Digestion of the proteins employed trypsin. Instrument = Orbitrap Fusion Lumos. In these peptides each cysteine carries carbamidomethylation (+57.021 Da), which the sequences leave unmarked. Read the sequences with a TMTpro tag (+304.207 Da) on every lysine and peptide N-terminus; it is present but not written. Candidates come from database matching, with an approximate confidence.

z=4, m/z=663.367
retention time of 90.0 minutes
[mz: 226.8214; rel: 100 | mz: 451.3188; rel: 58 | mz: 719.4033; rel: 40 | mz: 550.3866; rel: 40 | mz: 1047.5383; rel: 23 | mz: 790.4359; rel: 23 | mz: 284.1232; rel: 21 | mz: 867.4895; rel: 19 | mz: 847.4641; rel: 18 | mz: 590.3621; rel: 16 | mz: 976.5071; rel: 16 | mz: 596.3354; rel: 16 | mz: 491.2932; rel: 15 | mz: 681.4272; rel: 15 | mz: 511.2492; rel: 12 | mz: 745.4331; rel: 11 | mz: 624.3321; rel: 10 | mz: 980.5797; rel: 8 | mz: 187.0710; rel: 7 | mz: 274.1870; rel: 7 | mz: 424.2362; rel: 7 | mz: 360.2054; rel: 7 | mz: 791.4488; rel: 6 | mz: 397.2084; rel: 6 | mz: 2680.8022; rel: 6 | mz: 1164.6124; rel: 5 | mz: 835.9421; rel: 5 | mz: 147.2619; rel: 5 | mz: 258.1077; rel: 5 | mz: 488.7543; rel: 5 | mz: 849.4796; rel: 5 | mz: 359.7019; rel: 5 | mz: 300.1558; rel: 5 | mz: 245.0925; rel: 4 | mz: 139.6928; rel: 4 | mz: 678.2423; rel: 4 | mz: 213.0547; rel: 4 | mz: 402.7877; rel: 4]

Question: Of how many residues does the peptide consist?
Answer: It has 19 residues.

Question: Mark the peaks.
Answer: 451.3188 y1, 719.4033 b3, 550.3866 y2, 1047.5383 b7, 790.4359 b4, 284.1232 internal PAD, 867.4895 y5, 847.4641 b5, 590.3621 b2, 976.5071 b6, 491.2932 b1, 681.4272 y3, 511.2492 internal PADIN, 624.3321 internal PADINL, 980.5797 y6, 187.0710 internal GE, 397.2084 internal PADI, 258.1077 internal EAG, 849.4796 y5-H2O, 300.1558 internal VEA

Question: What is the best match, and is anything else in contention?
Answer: WVEAGEAPADINLLGEMVK (99%)

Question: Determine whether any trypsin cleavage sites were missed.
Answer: None present.

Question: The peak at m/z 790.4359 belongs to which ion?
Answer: m/z 790.4359 represents b4, namely the first 4 residues (WVEA), charge 1+.